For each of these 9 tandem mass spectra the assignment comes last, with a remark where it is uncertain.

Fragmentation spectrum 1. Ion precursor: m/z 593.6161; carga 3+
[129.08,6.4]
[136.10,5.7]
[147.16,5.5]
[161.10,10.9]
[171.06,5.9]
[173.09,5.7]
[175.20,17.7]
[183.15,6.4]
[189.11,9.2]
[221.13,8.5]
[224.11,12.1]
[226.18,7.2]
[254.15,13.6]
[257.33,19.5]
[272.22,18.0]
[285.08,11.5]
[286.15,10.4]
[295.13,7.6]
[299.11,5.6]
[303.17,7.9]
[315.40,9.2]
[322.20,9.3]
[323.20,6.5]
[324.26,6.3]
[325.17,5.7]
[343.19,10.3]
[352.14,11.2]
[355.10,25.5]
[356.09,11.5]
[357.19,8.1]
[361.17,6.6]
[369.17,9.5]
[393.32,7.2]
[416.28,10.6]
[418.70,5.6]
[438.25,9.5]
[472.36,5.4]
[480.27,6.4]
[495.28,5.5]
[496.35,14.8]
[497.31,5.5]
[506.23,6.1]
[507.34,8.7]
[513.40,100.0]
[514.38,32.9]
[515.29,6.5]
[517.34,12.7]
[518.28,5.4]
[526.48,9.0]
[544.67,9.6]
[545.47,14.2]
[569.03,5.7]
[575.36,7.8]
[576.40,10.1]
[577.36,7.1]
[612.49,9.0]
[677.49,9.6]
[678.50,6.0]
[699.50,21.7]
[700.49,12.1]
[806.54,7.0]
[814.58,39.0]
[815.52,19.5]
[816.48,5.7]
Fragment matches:
161.10  a2+
171.06  b2-H2O+
175.20  y1+
189.11  b2+
257.33  y4++
272.22  b3-H2O+
303.17  y2+
343.19  b4-H2O+
361.17  b4+
416.28  y3+
496.35  y4-NH3+
497.31  y4-NH3+ 13C
513.40  y4+
514.38  y4+ 13C
517.34  a6+
545.47  b6+
569.03  y11-H3PO4++
575.36  b12-H2O++
612.49  y5+
699.50  y6+
700.49  y6+ 13C
814.58  y7+
815.52  y7+ 13C
Assignment: TSTAPSS[Phospho]PGVDSVPLQR - probable / TSTAPS[Phospho]SPGVDSVPLQR - outside chance
The peaks do not settle the modification site.

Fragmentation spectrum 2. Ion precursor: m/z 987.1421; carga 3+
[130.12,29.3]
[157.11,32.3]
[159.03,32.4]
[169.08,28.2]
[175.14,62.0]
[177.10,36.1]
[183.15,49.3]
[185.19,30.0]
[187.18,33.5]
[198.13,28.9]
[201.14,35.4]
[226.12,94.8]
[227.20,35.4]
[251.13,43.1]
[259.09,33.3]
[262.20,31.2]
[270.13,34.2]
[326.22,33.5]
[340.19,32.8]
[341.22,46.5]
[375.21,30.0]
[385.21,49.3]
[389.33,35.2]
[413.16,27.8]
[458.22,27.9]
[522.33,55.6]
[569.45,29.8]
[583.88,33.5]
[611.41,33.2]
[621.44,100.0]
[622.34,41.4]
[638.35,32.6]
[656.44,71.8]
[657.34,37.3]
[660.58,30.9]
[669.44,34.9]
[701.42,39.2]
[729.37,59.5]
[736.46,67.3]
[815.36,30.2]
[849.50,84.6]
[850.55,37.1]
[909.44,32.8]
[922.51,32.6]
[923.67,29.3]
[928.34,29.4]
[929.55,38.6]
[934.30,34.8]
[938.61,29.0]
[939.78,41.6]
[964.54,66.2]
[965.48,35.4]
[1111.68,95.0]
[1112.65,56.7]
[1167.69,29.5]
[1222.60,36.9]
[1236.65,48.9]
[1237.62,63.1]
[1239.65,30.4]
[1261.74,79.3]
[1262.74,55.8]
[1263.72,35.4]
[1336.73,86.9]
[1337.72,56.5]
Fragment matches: no assignments
Assignment: unidentified

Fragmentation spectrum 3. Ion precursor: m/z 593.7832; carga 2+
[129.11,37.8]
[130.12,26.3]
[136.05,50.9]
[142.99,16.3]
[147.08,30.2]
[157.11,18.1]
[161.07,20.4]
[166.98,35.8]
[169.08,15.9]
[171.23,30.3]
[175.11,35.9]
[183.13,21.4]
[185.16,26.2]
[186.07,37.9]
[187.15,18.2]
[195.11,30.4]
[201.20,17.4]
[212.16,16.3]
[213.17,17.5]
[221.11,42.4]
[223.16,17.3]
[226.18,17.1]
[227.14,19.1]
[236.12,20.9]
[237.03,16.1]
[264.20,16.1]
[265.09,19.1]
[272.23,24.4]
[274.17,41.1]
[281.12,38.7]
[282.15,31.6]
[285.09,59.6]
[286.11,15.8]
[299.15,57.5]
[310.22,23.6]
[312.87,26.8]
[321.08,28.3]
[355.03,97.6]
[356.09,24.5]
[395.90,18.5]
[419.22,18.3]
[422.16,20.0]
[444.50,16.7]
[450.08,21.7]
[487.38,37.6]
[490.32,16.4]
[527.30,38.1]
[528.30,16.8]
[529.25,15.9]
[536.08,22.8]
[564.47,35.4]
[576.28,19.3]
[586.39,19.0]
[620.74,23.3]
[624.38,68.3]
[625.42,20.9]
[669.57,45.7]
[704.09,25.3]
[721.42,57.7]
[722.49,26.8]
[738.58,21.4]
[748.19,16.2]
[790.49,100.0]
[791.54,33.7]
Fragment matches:
157.11  y1-H2O+
169.08  b2-NH3+
175.11  y1+
186.07  b2+
264.20  y5++
272.23  y2+
281.12  b3-H2O+
299.15  b3+
312.87  y6++
527.30  y5+
528.30  y5+ 13C
624.38  y6+
625.42  y6+ 13C
790.49  y8-H3PO4+
791.54  y8-H3PO4+ 13C
Assignment: QGLPS[Phospho]PPGTPR - secure

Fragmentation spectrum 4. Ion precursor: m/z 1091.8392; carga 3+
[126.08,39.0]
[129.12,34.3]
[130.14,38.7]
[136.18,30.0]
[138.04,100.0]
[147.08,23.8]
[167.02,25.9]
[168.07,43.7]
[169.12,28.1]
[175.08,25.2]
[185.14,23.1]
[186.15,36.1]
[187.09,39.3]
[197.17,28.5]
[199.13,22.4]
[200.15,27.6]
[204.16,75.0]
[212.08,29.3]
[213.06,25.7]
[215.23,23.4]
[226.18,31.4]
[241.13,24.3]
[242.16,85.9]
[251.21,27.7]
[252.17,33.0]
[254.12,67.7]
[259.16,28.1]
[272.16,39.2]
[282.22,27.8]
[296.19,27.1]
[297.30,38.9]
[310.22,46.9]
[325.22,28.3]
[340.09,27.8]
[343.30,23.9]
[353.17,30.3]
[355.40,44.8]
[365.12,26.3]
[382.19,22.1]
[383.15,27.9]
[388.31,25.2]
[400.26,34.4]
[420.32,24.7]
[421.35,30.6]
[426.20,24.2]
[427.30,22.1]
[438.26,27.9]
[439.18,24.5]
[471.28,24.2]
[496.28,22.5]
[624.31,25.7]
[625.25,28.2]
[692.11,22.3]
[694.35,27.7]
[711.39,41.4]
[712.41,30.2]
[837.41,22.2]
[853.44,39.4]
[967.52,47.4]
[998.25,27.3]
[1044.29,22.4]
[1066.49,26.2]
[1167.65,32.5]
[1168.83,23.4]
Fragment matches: no assignments
Assignment: no reliable match

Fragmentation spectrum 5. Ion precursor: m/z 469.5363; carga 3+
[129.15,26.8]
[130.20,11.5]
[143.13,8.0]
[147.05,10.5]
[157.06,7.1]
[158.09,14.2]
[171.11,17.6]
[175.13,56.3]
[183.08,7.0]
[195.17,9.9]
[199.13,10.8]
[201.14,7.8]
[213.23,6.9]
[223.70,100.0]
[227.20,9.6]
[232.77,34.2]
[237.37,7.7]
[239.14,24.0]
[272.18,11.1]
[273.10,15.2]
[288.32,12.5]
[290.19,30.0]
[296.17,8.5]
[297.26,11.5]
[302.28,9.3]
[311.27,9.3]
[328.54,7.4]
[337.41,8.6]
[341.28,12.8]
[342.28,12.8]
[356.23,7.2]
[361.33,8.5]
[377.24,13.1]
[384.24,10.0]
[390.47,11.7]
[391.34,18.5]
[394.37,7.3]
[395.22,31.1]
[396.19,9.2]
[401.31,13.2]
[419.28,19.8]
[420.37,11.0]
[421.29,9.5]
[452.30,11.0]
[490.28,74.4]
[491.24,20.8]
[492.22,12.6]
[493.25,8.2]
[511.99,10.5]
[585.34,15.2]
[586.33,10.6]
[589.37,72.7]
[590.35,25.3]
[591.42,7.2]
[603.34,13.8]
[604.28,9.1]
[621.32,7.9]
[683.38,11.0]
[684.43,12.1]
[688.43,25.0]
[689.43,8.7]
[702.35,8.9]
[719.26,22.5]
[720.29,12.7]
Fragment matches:
157.06  y1-H2O+
175.13  y1+
239.14  b2+
272.18  y2-H2O+
290.19  y2+
311.27  b6-H3PO4++
395.22  b4-H3PO4+
396.19  b4-H3PO4+ 13C
419.28  y3+
490.28  y4+
491.24  y4+ 13C
589.37  y5+
590.35  y5+ 13C
621.32  b6-H3PO4+
688.43  y6+
689.43  y6+ 13C
719.26  b6+
720.29  b6+ 13C
Assignment: HTSS[Phospho]PEVVAEDR - uncertain / HTS[Phospho]SPEVVAEDR - outside chance
The peaks do not settle the modification site.

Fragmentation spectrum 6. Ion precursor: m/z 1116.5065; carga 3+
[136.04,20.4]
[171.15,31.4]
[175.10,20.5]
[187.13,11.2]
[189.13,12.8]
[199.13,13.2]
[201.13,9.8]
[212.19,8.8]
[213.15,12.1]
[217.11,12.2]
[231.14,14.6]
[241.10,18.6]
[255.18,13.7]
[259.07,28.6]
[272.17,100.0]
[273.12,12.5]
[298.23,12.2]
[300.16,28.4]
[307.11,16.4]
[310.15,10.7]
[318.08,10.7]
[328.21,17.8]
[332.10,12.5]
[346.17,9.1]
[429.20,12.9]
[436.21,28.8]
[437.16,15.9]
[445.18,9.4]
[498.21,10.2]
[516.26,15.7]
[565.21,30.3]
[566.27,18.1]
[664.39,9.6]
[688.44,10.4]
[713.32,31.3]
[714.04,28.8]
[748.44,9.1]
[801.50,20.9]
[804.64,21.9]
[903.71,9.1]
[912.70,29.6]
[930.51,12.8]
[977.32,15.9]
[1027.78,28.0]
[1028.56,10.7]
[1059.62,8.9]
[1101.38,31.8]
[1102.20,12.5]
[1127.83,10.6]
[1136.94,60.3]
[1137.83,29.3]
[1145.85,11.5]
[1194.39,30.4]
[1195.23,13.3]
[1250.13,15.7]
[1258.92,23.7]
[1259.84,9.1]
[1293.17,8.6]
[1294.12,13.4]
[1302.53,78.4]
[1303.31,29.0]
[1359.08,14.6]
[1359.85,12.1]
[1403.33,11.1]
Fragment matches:
171.15  b2-H2O+
175.10  y1+
189.13  b2+
201.13  y3++
255.18  y2-NH3+
272.17  y2+
300.16  b3-H2O+
318.08  b3+
429.20  b4-H2O+
516.26  b5-H2O+
688.44  y6+
713.32  y12++
801.50  y7+
804.64  y14-H3PO4++
930.51  y8+
1027.78  y18-H3PO4++
1059.62  y9+
1101.38  y19-H3PO4++
1136.94  y20-H3PO4++ or b20-NH3++
1194.39  y21-H3PO4++
1302.53  y23-H3PO4++
Assignment: STEESLSEDAFTESELS[Phospho]PIREELLSSEPR - probable / STEESLSEDAFTES[Phospho]ELSPIREELLSSEPR - outside chance
The peaks do not settle the modification site.

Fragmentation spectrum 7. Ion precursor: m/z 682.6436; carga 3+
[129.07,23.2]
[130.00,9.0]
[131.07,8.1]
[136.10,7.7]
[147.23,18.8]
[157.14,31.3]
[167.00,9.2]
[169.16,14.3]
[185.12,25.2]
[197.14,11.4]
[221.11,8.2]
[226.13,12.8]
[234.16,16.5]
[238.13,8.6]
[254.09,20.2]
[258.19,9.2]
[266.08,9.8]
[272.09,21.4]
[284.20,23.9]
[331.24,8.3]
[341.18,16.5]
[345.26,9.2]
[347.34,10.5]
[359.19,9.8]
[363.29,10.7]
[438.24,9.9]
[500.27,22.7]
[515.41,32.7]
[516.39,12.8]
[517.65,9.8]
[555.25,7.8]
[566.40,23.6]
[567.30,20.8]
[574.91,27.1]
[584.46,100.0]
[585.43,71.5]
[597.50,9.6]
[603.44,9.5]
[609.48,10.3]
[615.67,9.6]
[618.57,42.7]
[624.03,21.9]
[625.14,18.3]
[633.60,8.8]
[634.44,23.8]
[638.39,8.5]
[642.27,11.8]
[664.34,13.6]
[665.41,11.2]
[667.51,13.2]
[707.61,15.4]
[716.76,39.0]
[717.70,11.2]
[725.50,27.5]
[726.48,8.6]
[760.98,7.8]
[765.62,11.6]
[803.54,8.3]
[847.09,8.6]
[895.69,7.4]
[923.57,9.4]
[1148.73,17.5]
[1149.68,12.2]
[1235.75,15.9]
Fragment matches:
147.23  y1+
234.16  y2+
238.13  b3-H2O+
345.26  y3-H2O+
363.29  y3+
500.27  y4+
618.57  y11-H3PO4++
624.03  y10++
667.51  y11++
716.76  y12++
725.50  y6+
726.48  y6+ 13C
803.54  y15-H3PO4++
847.09  y16-H3PO4++
895.69  y17-H3PO4++
923.57  y8-H3PO4+
1235.75  y11-H3PO4+
Assignment: GTPSSSPVSPQES[Phospho]PKHESK - secure

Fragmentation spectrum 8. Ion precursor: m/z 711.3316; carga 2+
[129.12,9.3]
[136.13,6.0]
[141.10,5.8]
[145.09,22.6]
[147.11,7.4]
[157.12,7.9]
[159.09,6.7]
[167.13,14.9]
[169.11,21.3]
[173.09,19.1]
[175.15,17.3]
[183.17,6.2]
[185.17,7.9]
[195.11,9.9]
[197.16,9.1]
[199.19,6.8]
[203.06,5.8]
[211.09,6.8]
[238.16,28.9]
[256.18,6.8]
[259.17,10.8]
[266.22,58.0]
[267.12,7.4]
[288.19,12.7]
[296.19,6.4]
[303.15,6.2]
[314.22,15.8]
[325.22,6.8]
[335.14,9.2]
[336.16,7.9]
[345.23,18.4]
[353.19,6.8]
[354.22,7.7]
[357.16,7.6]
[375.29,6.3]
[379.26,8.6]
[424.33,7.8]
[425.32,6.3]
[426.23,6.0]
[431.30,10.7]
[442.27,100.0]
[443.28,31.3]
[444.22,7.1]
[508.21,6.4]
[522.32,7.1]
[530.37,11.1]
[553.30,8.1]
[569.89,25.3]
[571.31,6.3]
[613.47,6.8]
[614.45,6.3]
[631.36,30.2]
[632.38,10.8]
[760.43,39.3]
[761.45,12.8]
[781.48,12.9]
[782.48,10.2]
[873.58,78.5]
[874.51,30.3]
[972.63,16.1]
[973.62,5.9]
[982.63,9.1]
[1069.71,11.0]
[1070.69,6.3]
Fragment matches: no assignments
Assignment: no reliable match

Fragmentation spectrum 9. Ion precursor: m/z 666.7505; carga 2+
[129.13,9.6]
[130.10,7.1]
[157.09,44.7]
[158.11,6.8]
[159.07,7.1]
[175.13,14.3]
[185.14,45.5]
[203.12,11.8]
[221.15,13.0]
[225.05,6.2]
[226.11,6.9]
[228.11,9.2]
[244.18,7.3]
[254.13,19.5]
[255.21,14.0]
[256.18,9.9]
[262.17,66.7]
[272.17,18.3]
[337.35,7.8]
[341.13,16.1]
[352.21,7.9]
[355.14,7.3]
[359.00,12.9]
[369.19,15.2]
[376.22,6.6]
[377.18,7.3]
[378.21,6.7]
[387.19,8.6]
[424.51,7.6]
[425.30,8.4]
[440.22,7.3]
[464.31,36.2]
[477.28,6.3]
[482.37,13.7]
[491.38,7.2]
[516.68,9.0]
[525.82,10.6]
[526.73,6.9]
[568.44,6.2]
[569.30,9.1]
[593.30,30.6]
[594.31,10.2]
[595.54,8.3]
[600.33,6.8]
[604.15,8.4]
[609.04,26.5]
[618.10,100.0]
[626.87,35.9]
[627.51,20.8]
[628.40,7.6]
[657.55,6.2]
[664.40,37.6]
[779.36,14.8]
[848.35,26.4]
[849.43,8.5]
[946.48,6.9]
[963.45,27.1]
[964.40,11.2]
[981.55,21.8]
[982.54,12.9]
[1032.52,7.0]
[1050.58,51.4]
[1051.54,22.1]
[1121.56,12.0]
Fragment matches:
157.09  a2+ or y1-H2O+
175.13  y1+
185.14  b2+
254.13  b3-H2O+
262.17  y2+
272.17  b3+
369.19  b4-H2O+
377.18  y3+
387.19  b4+
464.31  y4+
482.37  y9-H3PO4++
525.82  y10-H3PO4++
593.30  y5+
594.31  y5+ 13C
618.10  precursor-H3PO4++
664.40  y6+
779.36  y7+
848.35  y8-H3PO4+
849.43  y8-H3PO4+ 13C
946.48  y8+
963.45  y9-H3PO4+
964.40  y9-H3PO4+ 13C
1121.56  y11-H3PO4+
Assignment: LASDS[Phospho]DAESDSR - probable

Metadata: Taxonomy: Mus musculus. The spectra were recorded on Orbitrap Fusion Lumos. Expect fragment mass errors of up to 0.5 m/z.